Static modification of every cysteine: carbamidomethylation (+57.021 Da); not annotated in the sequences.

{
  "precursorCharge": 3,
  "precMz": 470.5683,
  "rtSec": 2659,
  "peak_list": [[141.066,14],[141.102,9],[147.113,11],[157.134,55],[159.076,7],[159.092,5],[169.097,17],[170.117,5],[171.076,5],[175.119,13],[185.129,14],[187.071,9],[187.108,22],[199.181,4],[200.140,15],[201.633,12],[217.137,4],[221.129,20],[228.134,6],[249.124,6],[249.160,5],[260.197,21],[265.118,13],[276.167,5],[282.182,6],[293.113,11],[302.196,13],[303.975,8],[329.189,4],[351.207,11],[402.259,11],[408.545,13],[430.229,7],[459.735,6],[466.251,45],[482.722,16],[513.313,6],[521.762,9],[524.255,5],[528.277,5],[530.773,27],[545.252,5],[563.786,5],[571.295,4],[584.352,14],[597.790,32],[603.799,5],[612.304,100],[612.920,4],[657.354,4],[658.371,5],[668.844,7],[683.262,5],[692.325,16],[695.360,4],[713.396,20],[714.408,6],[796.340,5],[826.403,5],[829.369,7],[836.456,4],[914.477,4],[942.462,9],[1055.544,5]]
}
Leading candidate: GEPLGVICNWPPA
Estimated confidence: possible
Could also be: none in contention
Neutral mass: 1408.683 Da
Annotated peaks: 187.11 [y2], 408.55 [y11+++], 187.07 [b2], 826.40 [b8], 169.10 [y2-H2O], 159.08 [a2], 159.09 [Imm-W]

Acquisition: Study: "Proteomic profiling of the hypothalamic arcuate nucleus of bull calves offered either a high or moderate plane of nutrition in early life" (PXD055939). Sample source (organism): Bos taurus. Sample conditions: material: hypothalamic arcuate nucleus. The proteins were cleaved with trypsin. Fragmentation was carried out by HCD, with Q Exactive HF as the instrument.